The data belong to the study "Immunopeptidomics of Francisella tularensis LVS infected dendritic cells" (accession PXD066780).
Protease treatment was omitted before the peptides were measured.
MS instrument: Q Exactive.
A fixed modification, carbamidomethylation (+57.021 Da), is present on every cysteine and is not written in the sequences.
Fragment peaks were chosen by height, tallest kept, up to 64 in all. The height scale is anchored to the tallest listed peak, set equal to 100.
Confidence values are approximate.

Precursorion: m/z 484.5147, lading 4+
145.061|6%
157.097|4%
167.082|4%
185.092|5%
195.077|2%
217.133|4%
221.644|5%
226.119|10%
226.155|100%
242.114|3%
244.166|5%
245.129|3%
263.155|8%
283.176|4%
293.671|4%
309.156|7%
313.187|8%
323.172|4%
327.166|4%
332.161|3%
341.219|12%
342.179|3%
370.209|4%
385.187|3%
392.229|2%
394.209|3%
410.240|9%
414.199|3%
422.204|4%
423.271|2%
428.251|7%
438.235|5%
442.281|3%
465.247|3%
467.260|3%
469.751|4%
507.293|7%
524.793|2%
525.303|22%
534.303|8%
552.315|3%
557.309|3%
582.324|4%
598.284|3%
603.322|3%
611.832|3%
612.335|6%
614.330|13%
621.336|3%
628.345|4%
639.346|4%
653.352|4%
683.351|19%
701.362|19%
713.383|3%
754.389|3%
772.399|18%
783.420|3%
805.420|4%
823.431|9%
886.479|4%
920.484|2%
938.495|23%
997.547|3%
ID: SGPKPFSAPKPQTSPSPKP - very high, 99%
Modified residues: none
Intensity explained: 87%
Bonds covered: 14 of 18
Protein match: Adenylyl cyclase-associated protein 1 (Cap1, P40124)
Organism: Mus musculus
Measured neutral mass: 1934.030 Da
Peak assignments: {"145.061": "b2", "157.097": "internal-SP-28", "167.082": "internal-SP-18", "185.092": "internal-SP", "217.133": "internal-PF-28", "226.119": "internal-PQ", "226.155": "y2-18", "242.114": "b3", "244.166": "y2", "245.129": "internal-PF", "263.155": "y5^2", "283.176": "internal-GPK", "309.156": "internal-PQT-18", "313.187": "internal-SPK", "327.166": "internal-PQT", "332.161": "internal-PFS", "341.219": "y3", "342.179": "b7-18^2", "370.209": "b4", "410.240": "y4-18", "414.199": "internal-PQTS", "428.251": "y4", "467.260": "b5", "469.751": "y9^2", "507.293": "y5-18", "524.793": "y10-18^2", "525.303": "y5", "552.315": "internal-PKPQT", "557.309": "internal-PKPFS", "582.324": "y11^2", "598.284": "internal-PQTSPS", "603.322": "b12-17^2", "611.832": "b12^2", "612.335": "y6", "614.330": "b6", "628.345": "internal-PKPFSA", "639.346": "internal-PKPQTS", "653.352": "b13-18^2", "683.351": "b7-18", "701.362": "b7", "713.383": "y7", "772.399": "b8", "783.420": "y15^2", "823.431": "y8-18", "920.484": "y9-18", "938.495": "y9", "997.547": "b10"}